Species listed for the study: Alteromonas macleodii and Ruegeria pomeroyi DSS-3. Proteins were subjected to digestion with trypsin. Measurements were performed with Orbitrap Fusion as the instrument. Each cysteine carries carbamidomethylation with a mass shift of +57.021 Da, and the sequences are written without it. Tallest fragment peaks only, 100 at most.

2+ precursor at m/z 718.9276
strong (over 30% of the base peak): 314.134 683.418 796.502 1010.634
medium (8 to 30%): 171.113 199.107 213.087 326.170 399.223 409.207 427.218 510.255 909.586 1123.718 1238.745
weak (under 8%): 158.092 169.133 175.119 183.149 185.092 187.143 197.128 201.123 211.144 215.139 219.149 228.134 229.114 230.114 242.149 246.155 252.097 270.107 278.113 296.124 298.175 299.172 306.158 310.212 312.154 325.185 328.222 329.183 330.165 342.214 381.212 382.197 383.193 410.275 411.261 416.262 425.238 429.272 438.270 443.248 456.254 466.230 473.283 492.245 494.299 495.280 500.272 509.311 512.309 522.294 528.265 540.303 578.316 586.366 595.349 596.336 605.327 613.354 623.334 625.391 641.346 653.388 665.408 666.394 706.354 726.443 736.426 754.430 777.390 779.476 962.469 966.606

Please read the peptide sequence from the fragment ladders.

The precursor appears at m/z 718.9276 with charge 2+; its neutral mass is 1435.841 Da.

y fragments, read from the C-terminus, starting with one water and one proton (19.018):
y1 175.119: +156.101 = R
y2 246.155: +71.036 = A
y4 416.262: +170.107 = a gap that could be A + V, or G + L/I
y5 473.283: +57.021 = G
y6 586.366: +113.083 = L/I
y7 683.418: +97.052 = P
y8 796.502: +113.084 = L/I
y9 909.586: +113.084 = L/I
y10 1010.634: +101.048 = T
y11 1123.718: +113.084 = L/I
y12 1238.745: +115.027 = D
What remains between the final y ion and the whole peptide (MH+)? 198.10 = a gap that could be P + T

b-ion ladder, read starting at the N-terminus, from a single proton (1.007):
b2 199.107: +198.100 = a gap that could be P + T
b3 314.134: +115.027 = D
b4 427.218: +113.084 = L/I
b5 528.265: +101.047 = T
b6 641.346: +113.081 = L/I
b7 754.430: +113.084 = L/I

Result: [198.100 Da]DLTLLPLG[170.107 Da]AR, incomplete where a mass is shown. Each L may be isoleucine.

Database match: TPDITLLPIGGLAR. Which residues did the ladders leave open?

TP accounts for the 198.100 gap (calc. 198.100).
GL accounts for the 170.107 gap (calc. 170.106).
Whole peptide: calculated 1435.840 Da, measured 1435.841.

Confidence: 99%
What each peak is: y1 at 175.119, y2 at 246.155, y4 at 416.262, y5 at 473.283, y6 at 586.366, y7 at 683.418, y7^2+ at 342.214, y8 at 796.502, y9 at 909.586, y10 at 1010.634, y11 at 1123.718, y12 at 1238.745, b2 at 199.107, b3 at 314.134, b4 at 427.218, b5 at 528.265, b6 at 641.346, b7 at 754.430, y1-NH3 at 158.092, y5-NH3 at 456.254, y7-NH3 at 666.394, y8-NH3 at 779.476, b3-H2O at 296.124, b4-H2O at 409.207, b5-H2O at 510.255, b6-H2O at 623.334, b7-H2O at 736.426, a2 at 171.113, a4 at 399.223, a5 at 500.272, a6 at 613.354, a7 at 726.443, internal-LP-CO at 183.149, internal-PD-CO at 185.092, internal-LP at 211.144, internal-PD at 213.087, internal-IGG at 228.134, internal-GLA at 242.149, internal-GGLA at 299.172, internal-ITL-H2O at 310.212, internal-DIT-H2O at 312.154, internal-PIGG at 325.185, internal-PDI at 326.170, internal-ITL at 328.222, internal-DIT at 330.165, internal-PIGGL at 438.270, internal-DITL at 443.248, internal-PIGGLA at 509.311, internal-PDITL at 540.303, internal-PDITLL at 653.388
Likely also present: LTNLLQGLPDQGGAAALSEMR, 3+, precursor 719.04. Ions: b2 at 215.139, y2 at 306.158, b3 at 329.183, y6 at 706.354, y7 at 777.390, y10 at 962.469